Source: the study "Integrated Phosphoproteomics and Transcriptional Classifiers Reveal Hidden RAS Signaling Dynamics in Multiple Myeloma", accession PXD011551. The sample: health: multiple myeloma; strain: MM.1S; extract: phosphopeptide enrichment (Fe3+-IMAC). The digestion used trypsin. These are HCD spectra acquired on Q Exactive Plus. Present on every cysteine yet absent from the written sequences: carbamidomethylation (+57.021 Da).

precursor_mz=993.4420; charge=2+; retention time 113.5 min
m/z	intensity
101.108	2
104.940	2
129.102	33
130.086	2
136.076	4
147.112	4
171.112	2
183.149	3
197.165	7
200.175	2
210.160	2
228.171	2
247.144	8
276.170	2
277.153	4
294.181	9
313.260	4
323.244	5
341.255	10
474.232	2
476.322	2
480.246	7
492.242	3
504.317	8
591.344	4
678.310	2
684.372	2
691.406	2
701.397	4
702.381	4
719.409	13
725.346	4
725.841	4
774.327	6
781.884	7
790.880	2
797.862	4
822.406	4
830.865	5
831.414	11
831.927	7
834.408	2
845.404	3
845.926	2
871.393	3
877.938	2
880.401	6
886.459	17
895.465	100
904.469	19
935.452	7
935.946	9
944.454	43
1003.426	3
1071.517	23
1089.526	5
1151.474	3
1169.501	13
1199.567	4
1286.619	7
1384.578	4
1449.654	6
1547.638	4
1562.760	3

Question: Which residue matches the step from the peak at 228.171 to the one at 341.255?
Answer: Gap: 113.084 | Match: leucine or isoleucine (L/I) | Residue mass: 113.084

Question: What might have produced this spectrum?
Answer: KVIYSQPS[Phospho]ARS[Phospho]EGEFK (prob. 0.99)

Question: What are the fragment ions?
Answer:
- 147.112: y1
- 294.181: y2
- 480.246: y4
- 1003.426: y8
- 228.171: b2
- 341.255: b3
- 504.317: b4
- 591.344: b5
- 719.409: b6
- 129.102: y1-H2O
- 130.086: y1-NH3
- 276.170: y2-H2O
- 277.153: y2-NH3
- 678.310: y6-H3PO4
- 834.408: y7-H3PO4
- 1169.501: y10-H3PO4
- 1384.578: y12-H3PO4
- 1547.638: y13-H3PO4
- 774.327: y13-H3PO4++
- 830.865: y14-H3PO4++
- 880.401: y15-H3PO4++
- 210.160: b2-H2O
- 323.244: b3-H2O
- 701.397: b6-H2O
- 702.381: b6-NH3
- 797.862: b14-H3PO4++
- 871.393: b15-H3PO4++
- 101.108: a1
- 200.175: a2
- 313.260: a3
- 476.322: a4
- 944.454: precursor-H3PO4++
- 492.242: internal-IYSQ
- 136.076: Y immonium

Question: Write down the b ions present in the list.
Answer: b2, b3, b4, b5 and b6.

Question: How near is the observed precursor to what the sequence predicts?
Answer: The computed m/z is 993.4421; the error is therefore -0.1 ppm.

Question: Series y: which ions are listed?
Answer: y1, y2, y4 and y8.